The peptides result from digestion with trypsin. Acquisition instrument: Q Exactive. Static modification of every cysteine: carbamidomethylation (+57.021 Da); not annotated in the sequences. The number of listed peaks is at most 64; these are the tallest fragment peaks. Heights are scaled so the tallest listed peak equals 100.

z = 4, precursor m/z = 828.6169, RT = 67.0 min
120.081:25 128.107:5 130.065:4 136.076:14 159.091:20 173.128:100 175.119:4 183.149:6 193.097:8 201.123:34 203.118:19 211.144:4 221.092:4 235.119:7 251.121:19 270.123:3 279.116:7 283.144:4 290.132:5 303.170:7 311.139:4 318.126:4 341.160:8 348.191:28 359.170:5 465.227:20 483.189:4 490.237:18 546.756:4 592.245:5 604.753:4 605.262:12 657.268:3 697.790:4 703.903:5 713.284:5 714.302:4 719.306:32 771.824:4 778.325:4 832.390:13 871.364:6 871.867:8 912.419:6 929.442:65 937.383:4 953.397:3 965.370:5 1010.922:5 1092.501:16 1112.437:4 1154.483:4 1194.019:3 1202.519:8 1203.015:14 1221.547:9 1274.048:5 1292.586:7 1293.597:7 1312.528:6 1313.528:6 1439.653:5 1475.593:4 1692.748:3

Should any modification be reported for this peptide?
Modifications to report: none.

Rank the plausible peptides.
SIFMWTAAPHAEYDHDFAEYPLNDNNSR - very high, 99%

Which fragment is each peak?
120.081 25 imm. F
128.107 5 ?
130.065 4 ?
136.076 14 imm. Y
159.091 20 imm. W
173.128 100 a2
175.119 4 y1
183.149 6 int(PL-CO)
193.097 8 ?
201.123 34 b2
203.118 19 ?
211.144 4 int(PL)
221.092 4 ?
235.119 7 int(PH)
251.121 19 int(FM-CO)
270.123 3 ?
279.116 7 int(FM)
283.144 4 ?
290.132 5 int(MW-CO)
303.170 7 ?
311.139 4 ?
318.126 4 int(MW)
341.160 8 ?
348.191 28 b3
359.170 5 y3-NH3
465.227 20 y8++
483.189 4 ?
490.237 18 y4
546.756 4 y9++
592.245 5 ?
604.753 4 ?
605.262 12 y5
657.268 3 ?
697.790 4 ?
703.903 5 ?
713.284 5 int(PHAEYD)
714.302 4 ?
719.306 32 y6
771.824 4 ?
778.325 4 ?
832.390 13 y7
871.364 6 ?
871.867 8 ?
912.419 6 y8-NH3
929.442 65 y8
937.383 4 ?
953.397 3 ?
965.370 5 ?
1010.922 5 ?
1092.501 16 y9
1112.437 4 ?
1154.483 4 ?
1194.019 3 ?
1202.519 8 y20++
1203.015 14 y20++ M+1
1221.547 9 y10
1274.048 5 ?
1292.586 7 y11
1293.597 7 y11 M+1
1312.528 6 ?
1313.528 6 ?
1439.653 5 y12
1475.593 4 ?
1692.748 3 ?

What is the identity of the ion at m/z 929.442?
The peak at m/z 929.442 is y8: the last 8 residues (PLNDNNSR), charge 1+.

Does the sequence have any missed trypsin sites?
Missed cleavages: none.

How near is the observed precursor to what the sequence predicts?
Theoretical m/z = 828.6176, thus error = -0.9 ppm.